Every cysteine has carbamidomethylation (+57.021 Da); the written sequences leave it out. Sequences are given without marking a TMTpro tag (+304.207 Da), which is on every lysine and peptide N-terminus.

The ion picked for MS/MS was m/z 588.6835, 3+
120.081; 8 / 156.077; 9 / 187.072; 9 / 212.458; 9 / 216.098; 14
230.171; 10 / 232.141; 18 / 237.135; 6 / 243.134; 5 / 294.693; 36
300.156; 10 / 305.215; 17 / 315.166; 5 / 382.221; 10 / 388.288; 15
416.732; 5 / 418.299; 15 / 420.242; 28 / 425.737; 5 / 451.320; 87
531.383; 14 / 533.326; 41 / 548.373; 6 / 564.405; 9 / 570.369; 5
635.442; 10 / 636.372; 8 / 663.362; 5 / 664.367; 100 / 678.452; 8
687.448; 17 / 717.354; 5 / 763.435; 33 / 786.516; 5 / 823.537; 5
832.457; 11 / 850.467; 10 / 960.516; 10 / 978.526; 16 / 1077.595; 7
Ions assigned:
mz,ion
451.320,y1 +K
294.693,y2(2+) +H
687.448,y3 +V
786.516,y4 +V
420.242,b1 +D
533.326,b2 +L
664.367,b3 +M
763.435,b4 +V
850.467,b5 +S
978.526,b6 +Q
1077.595,b7 +V
570.369,y2-H2O
832.457,b5-H2O
960.516,b6-H2O
636.372,a3
216.098,int SQ
237.135,int VH
315.166,int VSQ
305.215,whole tag
Assignment: DLMVSQVVHK
Confidence: 99%
Other possibilities: none in contention
Mods: only the fixed ones; Calculated mass: 1763.0261 Da; Error: +1.5 ppm; Cleavages seen: 9 of 9; Precursor neutral mass: 1763.029 Da

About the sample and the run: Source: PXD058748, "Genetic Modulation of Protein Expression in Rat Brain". Sample organism: Rattus norvegicus. The sample: material: whole brain. The proteins underwent trypsin digestion. Spectra were acquired by HCD fragmentation; the instrument was Orbitrap Fusion.